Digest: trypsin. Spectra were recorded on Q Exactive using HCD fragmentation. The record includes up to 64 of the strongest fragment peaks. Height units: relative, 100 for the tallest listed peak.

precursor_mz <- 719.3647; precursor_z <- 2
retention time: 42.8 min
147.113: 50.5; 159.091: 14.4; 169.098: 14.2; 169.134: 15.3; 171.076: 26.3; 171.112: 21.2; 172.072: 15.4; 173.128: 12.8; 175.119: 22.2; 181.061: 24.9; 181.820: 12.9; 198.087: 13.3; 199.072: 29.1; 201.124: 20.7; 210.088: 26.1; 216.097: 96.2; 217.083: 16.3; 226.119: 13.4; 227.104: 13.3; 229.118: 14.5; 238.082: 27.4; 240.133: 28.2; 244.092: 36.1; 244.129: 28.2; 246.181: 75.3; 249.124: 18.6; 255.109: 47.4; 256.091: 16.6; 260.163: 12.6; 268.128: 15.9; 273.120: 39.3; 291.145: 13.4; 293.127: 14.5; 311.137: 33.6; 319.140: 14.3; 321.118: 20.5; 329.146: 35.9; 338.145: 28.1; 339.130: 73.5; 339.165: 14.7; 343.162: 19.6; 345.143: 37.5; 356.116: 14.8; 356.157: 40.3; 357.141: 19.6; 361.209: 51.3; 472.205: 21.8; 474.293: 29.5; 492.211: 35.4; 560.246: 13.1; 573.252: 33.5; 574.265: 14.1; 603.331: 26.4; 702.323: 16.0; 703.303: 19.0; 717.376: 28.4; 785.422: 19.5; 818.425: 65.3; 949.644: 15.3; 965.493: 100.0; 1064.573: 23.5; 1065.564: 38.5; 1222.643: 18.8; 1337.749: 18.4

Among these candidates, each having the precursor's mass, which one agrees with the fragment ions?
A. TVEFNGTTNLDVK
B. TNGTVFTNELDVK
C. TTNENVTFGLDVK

B. Matched b and y ions per candidate: 5 for A, 12 for B and 4 for C.

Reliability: firm, 99%
Fragment ions: y8 (965.49), b2 (216.10), y2 (246.18), y7 (818.43), y3 (361.21), y1 (147.11), b3-H2O (255.11), b4-H2O (356.16), b3 (273.12), int. TNE (345.14), int. NE (244.09), int. FTNE (492.21), y4 (474.29), b2-NH3 (199.07), y6 (717.38), y5 (603.33), y9 (1064.57), int. NELD (472.21), int. TV (201.12), b4-NH3 (357.14), y11 (1222.64), int. FT (249.12), b3-NH3 (256.09), int. NG (172.07), int. LD (229.12), b2-H2O (198.09), int. TV-CO (173.13)